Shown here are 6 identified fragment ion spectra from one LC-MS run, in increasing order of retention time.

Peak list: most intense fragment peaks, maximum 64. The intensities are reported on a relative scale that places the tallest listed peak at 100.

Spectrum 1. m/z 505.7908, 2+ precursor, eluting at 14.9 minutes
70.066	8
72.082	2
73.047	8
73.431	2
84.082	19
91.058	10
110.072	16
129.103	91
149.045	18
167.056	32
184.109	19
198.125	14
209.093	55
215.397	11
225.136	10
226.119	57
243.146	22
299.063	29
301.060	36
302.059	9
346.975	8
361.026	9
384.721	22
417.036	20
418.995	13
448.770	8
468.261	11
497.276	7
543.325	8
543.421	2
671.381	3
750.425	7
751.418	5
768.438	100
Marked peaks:
543.33: y6
671.38: y7
768.44: y8
384.72: y8²⁺
448.77: y9²⁺
243.15: b2
468.26: b4
129.10: y1-H2O
751.42: y8-NH3
225.14: b2-H2O
226.12: b2-NH3
497.28: p-NH3²⁺
70.07: imm. P
84.08: imm. K-NH3
Interpretation: NKPQGGKGPK [90%]
Theoretical neutral mass: 1009.5669 Da | Species: Mus musculus | Residues the ladder does not order: G5-K10

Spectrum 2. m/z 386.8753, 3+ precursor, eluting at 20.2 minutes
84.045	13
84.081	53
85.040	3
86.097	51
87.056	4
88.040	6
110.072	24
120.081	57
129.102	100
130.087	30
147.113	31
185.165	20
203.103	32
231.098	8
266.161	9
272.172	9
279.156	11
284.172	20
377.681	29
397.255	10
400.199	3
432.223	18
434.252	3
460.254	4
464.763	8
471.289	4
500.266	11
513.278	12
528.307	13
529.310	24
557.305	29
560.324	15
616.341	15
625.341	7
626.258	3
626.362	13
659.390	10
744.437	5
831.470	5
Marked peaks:
529.31: y5
616.34: y6
744.44: y7
831.47: y8
464.76: y9²⁺
231.10: b2
203.10: a2
84.05: imm. E-H2O
84.08: imm. K-NH3
86.10: imm. L/I
Interpretation: TEPSKSPGSLR [99%]
Theoretical neutral mass: 1157.6041 Da | Species: Mus musculus | Residues the ladder does not order: T1-E2, P7-R11

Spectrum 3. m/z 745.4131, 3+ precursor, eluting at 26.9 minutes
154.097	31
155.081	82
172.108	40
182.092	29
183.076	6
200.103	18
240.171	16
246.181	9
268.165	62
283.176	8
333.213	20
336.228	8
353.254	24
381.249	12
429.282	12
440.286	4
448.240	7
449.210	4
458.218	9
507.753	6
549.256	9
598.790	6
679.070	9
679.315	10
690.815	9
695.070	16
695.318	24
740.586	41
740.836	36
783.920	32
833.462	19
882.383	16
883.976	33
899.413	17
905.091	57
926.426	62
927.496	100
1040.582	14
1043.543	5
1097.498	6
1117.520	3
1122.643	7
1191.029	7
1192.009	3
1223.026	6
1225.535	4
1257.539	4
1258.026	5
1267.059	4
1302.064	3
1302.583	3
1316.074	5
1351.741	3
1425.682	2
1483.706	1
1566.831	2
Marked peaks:
429.28: y4
1122.64: y11
1351.74: y13
1566.83: y15
783.92: y15²⁺
833.46: y16²⁺
883.98: y17²⁺
927.50: y18²⁺
1040.58: y20²⁺
155.08: b2
268.17: b3
381.25: b4
240.17: a3
353.25: a4
283.18: int(KGP)
Interpretation: GPLLSTVSQTQGHTAAQKGPKK [90%]
Theoretical neutral mass: 2233.2179 Da | Species: Mus musculus | Residues the ladder does not order: G1-P2, S8-Q9, T10-Q11, G12-K18, G19-K22

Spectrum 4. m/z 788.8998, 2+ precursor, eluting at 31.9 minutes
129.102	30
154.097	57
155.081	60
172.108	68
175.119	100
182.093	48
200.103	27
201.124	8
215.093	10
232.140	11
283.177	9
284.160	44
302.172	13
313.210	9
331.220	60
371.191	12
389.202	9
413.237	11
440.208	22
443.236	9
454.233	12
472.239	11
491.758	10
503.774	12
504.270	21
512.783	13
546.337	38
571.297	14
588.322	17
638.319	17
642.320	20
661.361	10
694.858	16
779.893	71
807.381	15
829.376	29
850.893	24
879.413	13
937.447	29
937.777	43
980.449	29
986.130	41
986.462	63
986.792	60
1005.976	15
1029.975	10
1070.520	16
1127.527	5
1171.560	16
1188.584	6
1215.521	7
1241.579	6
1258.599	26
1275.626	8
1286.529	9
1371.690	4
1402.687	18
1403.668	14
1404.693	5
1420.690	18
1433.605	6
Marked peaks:
175.12: y1
331.22: y2
588.32: y4
1188.58: y9
1275.63: y10
638.32: y10²⁺
694.86: y11²⁺
302.17: b3
389.20: b4
1402.69: b12
313.21: y2-H2O
443.24: y3-NH3
571.30: y4-NH3
829.38: y6-NH3
1070.52: y8-NH3
1171.56: y9-NH3
1258.60: y10-NH3
1371.69: y11-NH3
284.16: b3-H2O
371.19: b4-H2O
472.24: b5-H2O
779.89: p-H2O²⁺
Interpretation: STLSTQLEEQERR [99%]
Theoretical neutral mass: 1575.7853 Da | Residues the ladder does not order: S1-T2, T5-E9, Q10-E11

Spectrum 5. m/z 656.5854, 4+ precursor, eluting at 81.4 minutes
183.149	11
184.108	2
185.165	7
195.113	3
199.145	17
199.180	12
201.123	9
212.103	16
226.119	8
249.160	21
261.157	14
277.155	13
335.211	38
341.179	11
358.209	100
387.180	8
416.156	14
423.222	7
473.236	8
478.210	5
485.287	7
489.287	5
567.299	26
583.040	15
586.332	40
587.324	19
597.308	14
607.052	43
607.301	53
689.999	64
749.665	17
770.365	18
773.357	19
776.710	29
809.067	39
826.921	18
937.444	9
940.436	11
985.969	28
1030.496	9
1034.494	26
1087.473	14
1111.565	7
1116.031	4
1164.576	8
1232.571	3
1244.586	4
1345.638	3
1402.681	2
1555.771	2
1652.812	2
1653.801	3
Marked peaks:
261.16: y2
358.21: y3
473.24: y4
773.36: y6
387.18: y6²⁺
1232.57: y10
1345.64: y11
1116.03: y19²⁺
1164.58: y20²⁺
776.71: y20³⁺
809.07: y21³⁺
607.05: y21⁴⁺
199.15: b2
341.18: y3-NH3
416.16: int(HYD)
423.22: int(PPLD)
607.30: y21⁴⁺ 13C
Interpretation: VVPPLDEDGRSLLSQMLHYDPNK [90%]
Theoretical neutral mass: 2622.3112 Da | Species: Mus musculus | Residues the ladder does not order: L5-L12, S14-L17, H18-Y19, N22-K23

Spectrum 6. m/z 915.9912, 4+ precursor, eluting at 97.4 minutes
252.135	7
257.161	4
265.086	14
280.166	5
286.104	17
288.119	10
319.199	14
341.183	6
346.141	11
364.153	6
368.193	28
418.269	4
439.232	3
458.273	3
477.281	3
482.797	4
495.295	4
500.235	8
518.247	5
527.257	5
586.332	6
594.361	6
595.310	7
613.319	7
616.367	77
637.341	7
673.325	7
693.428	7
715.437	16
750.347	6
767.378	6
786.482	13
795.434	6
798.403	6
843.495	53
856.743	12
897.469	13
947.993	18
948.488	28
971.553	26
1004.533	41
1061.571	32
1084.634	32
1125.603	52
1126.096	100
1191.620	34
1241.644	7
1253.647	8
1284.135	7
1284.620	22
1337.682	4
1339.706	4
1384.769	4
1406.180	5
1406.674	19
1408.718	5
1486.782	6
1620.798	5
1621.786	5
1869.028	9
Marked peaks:
319.20: y3
418.27: y4
616.37: y6
715.44: y7
786.48: y8
843.50: y9
971.55: y10
1084.63: y11
1384.77: y14
1869.03: y19
500.24: b5
613.32: b6
798.40: b8
897.47: b9
477.28: y10-H2O²⁺
1061.57: y22-NH3²⁺
286.10: b3-H2O
595.31: b6-H2O
1337.68: b14-NH3
368.19: int(PAAQ)
495.30: int(PVIAN)
594.36: int(PVIANV)
Interpretation: DSTPVIANVVSLASAPAAQPTANTNSVLQGAVPTVTAK [90%]
Theoretical neutral mass: 3659.9370 Da | Species: Mus musculus | Residues the ladder does not order: D1-V5, A7-N8, V10-Q19, P20-T24, N25-V27, P33-T34, T36-K38

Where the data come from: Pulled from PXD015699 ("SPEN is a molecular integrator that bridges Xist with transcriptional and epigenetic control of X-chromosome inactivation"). Organism: Mus musculus. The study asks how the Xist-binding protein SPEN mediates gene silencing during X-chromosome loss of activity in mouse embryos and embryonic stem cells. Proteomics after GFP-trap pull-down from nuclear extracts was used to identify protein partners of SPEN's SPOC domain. Conditions of this sample: material: nuclear extract; extract: GFP-trap immunoprecipitate. Digestion: trypsin. Setup: Q Exactive HF-X, HCD.